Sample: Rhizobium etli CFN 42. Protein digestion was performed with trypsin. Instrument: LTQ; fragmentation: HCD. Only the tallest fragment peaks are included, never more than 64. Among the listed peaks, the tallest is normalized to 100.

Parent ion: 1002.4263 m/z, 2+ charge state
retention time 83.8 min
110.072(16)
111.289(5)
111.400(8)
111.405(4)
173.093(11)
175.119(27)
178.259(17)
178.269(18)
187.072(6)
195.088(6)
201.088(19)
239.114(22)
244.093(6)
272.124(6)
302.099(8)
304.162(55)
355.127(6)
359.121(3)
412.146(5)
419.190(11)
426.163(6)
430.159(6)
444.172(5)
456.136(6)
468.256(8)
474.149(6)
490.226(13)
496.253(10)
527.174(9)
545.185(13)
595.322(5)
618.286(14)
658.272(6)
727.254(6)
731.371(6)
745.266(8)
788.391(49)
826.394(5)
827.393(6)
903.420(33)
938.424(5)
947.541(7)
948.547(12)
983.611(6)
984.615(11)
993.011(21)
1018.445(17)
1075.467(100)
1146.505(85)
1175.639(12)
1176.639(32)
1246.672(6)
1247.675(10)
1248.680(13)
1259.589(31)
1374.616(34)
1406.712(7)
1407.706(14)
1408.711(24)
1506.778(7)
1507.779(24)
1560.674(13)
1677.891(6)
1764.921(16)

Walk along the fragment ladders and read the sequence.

From precursor m/z 1002.4263 and charge 2+, the neutral mass comes to 2002.838 Da.

From a start of water plus a proton (19.018), the y ions read from the C-terminal end:
y1 175.119: +156.101 = R
y2 304.162: +129.043 = E
y3 419.190: +115.028 = D
y4 490.226: +71.036 = A
y5 618.286: +128.060 = Q
y6 731.371: +113.085 = L/I
y7 788.391: +57.020 = G
y8 903.420: +115.029 = D
y9 1018.445: +115.025 = D
y10 1075.467: +57.022 = G
y11 1146.505: +71.038 = A
y12 1259.589: +113.084 = L/I
y13 1374.616: +115.027 = D
y15 1560.674: +186.058 = a gap (could be A + D, or E + G, in either order)
The last y ion falls 443.17 short of MH+, which corresponds to a stretch that the mass alone does not identify

b ladder, read from the N-terminal end, beginning with a proton (1.007):
b2 201.088: +200.081 = a gap (could be A + E, in either order)
b3 272.124: +71.036 = A
b5 444.172: +172.048 = a gap (could be D + G, in either order)
b ion 745.266: +301.094 = a gap (could be D + W, in either order)

Partial sequence: <200.081>A<172.048><186.058>DLAGDDGLQADER. Any L could be I.

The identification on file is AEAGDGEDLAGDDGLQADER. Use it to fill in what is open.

200.081: AE, 200.080 by calculation
172.048: GD, 172.048 by calculation
186.058: GE, 186.064 by calculation
Whole peptide: calculated 2002.835 Da, measured 2002.838.

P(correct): 99%
Ion assignments:
- y10, 1075.467
- y11, 1146.505
- y2, 304.162
- y7, 788.391
- y13, 1374.616
- y8, 903.420
- y12, 1259.589
- y1, 175.119
- b2, 201.088
- y9, 1018.445
- y5, 618.286
- y4, 490.226
- y15, 1560.674
- a2, 173.093
- y3, 419.190
- b8, 745.266
- internal DGE, 302.099
- b3, 272.124
- internal AGD, 244.093
- internal GE, 187.072
- b8-H2O, 727.254
- b5-H2O, 426.163
- y6, 731.371
- b5, 444.172
- internal GDGE, 359.121